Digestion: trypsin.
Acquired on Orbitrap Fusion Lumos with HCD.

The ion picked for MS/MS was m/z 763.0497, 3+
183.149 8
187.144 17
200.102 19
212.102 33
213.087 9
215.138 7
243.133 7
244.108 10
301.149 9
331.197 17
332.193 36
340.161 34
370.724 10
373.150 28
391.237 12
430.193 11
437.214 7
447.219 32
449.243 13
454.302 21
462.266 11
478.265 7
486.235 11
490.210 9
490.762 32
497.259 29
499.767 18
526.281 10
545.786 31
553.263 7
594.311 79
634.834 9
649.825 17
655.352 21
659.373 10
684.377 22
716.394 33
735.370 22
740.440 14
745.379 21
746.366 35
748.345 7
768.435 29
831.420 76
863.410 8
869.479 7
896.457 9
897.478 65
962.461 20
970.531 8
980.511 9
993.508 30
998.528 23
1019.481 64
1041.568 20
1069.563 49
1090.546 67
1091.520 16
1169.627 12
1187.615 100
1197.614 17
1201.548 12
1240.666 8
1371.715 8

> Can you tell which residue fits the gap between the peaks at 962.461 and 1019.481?
The match is glycine (G): gap 57.020, residue mass 57.021.

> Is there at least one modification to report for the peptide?
Yes. Modification list: deamidation on N15.

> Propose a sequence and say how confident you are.
AGLREQLETAQAGMN[Deamidated]GLVDGQK, probability 99%

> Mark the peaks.
y3 +GQK 332.193
y4 +D 447.219
y6 +LV 659.373
y7 +G 716.394
y8 +N[Deamidated] 831.420
y9 +M 962.461
y10 +G 1019.481
b6 655.352
b7 +L 768.435
b8 +E 897.478
b8++ 449.243
b9 +T 998.528
b9++ 499.767
b10 +A 1069.563
b11 +Q 1197.614
b12++ +A 634.834
y4-NH3 430.193
y12-NH3 1201.548
b9-H2O 980.511
b9-H2O++ 490.762
b10-H2O++ 526.281
a7 740.440
a8 869.479
a9 970.531
a10 1041.568
a11 1169.627
internal AQ 200.102
internal LE-CO 215.138
internal LE 243.133
internal TAQ 301.149

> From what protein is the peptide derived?
Putative integral membrane protein (CTHT_0001930, G0RZ72, Chaetomium thermophilum), residues 41 to 62.

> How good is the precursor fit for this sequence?
The theoretical value, m/z 763.0497, yields a relative error of -0.1 ppm.